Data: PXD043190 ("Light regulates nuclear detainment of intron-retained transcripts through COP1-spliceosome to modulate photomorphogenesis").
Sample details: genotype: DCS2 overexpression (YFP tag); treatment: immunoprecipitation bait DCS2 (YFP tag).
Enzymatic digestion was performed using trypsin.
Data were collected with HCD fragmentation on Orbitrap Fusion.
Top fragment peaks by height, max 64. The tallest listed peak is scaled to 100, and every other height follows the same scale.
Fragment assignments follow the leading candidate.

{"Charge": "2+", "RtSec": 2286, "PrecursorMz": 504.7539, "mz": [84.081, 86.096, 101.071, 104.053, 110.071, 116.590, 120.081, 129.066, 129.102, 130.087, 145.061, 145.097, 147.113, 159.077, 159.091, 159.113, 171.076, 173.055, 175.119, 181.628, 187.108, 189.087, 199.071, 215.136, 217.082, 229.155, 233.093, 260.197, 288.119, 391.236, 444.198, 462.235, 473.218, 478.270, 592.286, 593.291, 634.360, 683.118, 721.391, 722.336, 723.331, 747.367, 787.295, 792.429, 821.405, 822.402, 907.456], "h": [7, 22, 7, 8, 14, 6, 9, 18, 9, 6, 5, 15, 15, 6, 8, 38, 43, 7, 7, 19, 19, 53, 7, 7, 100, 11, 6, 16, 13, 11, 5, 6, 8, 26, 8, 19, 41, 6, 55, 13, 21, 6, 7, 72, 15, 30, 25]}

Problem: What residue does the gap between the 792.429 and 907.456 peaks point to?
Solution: Here the gap is 115.027, a match for aspartate (D) with its residue mass of 115.027.

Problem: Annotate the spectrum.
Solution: 147.113 y1 +K; 260.197 y2 +L; 391.236 y3 +M; 478.270 y4 +S; 634.360 y6 +GV; 721.391 y7 +S; 792.429 y8 +A; 907.456 y9 +D; 217.082 b2 +TD; 288.119 b3 +A; 129.102 y1-H2O; 130.087 y1-NH3; 199.071 b2-H2O; 189.087 a2; 145.061 internal SG; 159.077 internal AS; 159.113 internal VS-CO; 187.108 internal VS; 84.081 imm. K-NH3; 86.096 imm. L/I; 104.053 imm. M

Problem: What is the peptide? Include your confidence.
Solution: TDASGVSMLK
Confidence: high, 99%
Could also be: -

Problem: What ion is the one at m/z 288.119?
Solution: You are looking at b3 at m/z 288.119, which corresponds to the first 3 residues (TDA), charge 1+.

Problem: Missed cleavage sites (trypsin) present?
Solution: Zero missed sites.

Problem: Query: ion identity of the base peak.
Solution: The peak at m/z 217.082 is the ion b2, which here means the first 2 residues (TD), charge 1+.

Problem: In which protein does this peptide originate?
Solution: Nucleic acid-binding, OB-fold-like protein (F24G16.250, Q9M1X8), residues 242 to 251.